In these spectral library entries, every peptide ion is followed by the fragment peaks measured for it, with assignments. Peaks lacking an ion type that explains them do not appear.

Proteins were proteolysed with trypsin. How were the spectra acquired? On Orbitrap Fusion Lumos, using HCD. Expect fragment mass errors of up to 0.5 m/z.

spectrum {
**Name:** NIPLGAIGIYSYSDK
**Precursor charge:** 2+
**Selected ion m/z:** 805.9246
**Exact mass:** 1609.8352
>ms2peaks
200.2 = 81 <a2>
211.2 = 20 <b2-NH3>
228.2 = 13 <b2>
262.2 = 4 <y2>
325.2 = 5 <b3>
349.3 = 11 <y3>
421.3 = 3 <b4-NH3>
512.3 = 10 <y4>
566.4 = 6 <b6>
599.4 = 22 <y5>
600.4 = 4 <y5 isotope>
692.7 = 63 <y13 2+>
762.4 = 40 <y6>
763.4 = 13 <y6 isotope>
875.5 = 12 <y7>
876.6 = 4 <y7 isotope>
914.5 = 3 <y8-H2O>
932.5 = 91 <y8>
933.5 = 36 <y8 isotope>
1027.6 = 3 <y9-H2O>
1045.6 = 43 <y9>
1046.6 = 20 <y9 isotope>
1116.6 = 16 <y10>
1117.6 = 7 <y10 isotope>
1155.6 = 4 <y11-H2O>
1173.6 = 100 <y11>
1174.6 = 52 <y11 isotope>
1286.8 = 29 <y12>
1287.8 = 17 <y12 isotope>
1365.7 = 5 <y13-H2O>
1383.8 = 76 <y13>
1384.8 = 55 <y13 isotope>
}
Estimated confidence: secure

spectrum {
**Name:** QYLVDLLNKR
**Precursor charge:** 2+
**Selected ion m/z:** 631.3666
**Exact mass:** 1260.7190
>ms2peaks
175.2 = 8 <y1>
264.1 = 19 <a2>
274.2 = 10 <b2-H2O>
292.2 = 11 <b2>
379.9 = 4 <y6 2+>
387.3 = 7 <b3-H2O>
388.2 = 11 <b3-NH3>
389.2 = 3 <b3-NH3 isotope>
405.3 = 12 <b3>
417.3 = 8 <y3>
429.4 = 8 <y7 2+>
485.9 = 14 <y8 2+>
487.3 = 5 <b4-NH3>
530.4 = 11 <y4>
531.4 = 4 <y4 isotope>
567.5 = 7 <y9 2+>
601.4 = 6 <b5-H2O>
622.7 = 100 <p-H2O 2+>
643.5 = 26 <y5>
644.4 = 9 <y5 isotope>
741.5 = 5 <y6-NH3>
758.5 = 51 <y6>
759.5 = 18 <y6 isotope>
840.6 = 3 <y7-NH3>
857.6 = 42 <y7>
858.6 = 16 <y7 isotope>
970.6 = 40 <y8>
971.6 = 20 <y8 isotope>
1133.7 = 4 <y9>
}
Estimated confidence: secure

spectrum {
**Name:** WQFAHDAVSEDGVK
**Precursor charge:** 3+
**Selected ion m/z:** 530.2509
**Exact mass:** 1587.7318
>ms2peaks
159.1 = 100 <immonium W>
298.2 = 27 <b2-NH3>
303.3 = 49 <y3>
315.2 = 20 <b2>
418.3 = 48 <y4>
533.3 = 20 <b4>
547.3 = 92 <y5>
564.4 = 29 <y11 2+>
634.4 = 95 <y6>
635.4 = 35 <y6 isotope>
638.1 = 76 <y12 2+>
653.3 = 21 <b5-NH3>
702.1 = 32 <y13 2+>
733.5 = 41 <y7>
734.4 = 19 <y7 isotope>
804.5 = 46 <y8>
805.5 = 20 <y8 isotope>
919.5 = 62 <y9>
920.5 = 28 <y9 isotope>
1056.6 = 16 <y10>
}
Estimated confidence: secure

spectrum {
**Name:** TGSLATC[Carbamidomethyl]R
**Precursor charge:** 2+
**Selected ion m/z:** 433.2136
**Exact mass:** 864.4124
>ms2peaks
159.1 = 26 <b2>
175.1 = 6 <y1>
218.1 = 3 <a3>
228.1 = 15 <b3-H2O>
246.1 = 18 <b3>
318.1 = 6 <y2-NH3>
341.2 = 6 <b4-H2O>
412.2 = 2 <b5-H2O>
419.2 = 5 <y3-NH3>
436.2 = 41 <y3>
437.2 = 5 <y3 isotope>
489.3 = 6 <y4-H2O>
507.3 = 100 <y4>
508.3 = 23 <y4 isotope>
602.3 = 2 <y5-H2O>
603.4 = 2 <y5-NH3>
620.4 = 35 <y5>
621.4 = 16 <y5 isotope>
689.4 = 6 <y6-H2O>
707.4 = 43 <y6>
708.4 = 16 <y6 isotope>
746.4 = 3 <y7-H2O>
764.4 = 31 <y7>
765.4 = 12 <y7 isotope>
}
Estimated confidence: secure

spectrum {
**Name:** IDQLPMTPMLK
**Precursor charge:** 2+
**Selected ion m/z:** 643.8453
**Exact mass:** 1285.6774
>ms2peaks
201.1 = 5 <a2>
229.1 = 11 <b2>
242.2 = 4 <y2-H2O>
260.2 = 3 <y2>
329.2 = 5 <a3>
339.1 = 3 <b3-H2O>
357.2 = 48 <b3>
358.2 = 6 <b3 isotope>
409.3 = 8 <y7 2+>
442.2 = 5 <a4>
488.3 = 38 <y4>
489.3 = 6 <y4 isotope>
571.3 = 2 <y5-H2O>
589.4 = 8 <y5>
590.3 = 3 <y5 isotope>
720.4 = 4 <y6>
817.5 = 100 <y7>
818.4 = 38 <y7 isotope>
930.6 = 13 <y8>
931.5 = 5 <y8 isotope>
1041.6 = 3 <y9-NH3>
1058.6 = 2 <y9>
1059.7 = 2 <y9 isotope>
1173.6 = 6 <y10>
1174.6 = 4 <y10 isotope>
}
Estimated confidence: secure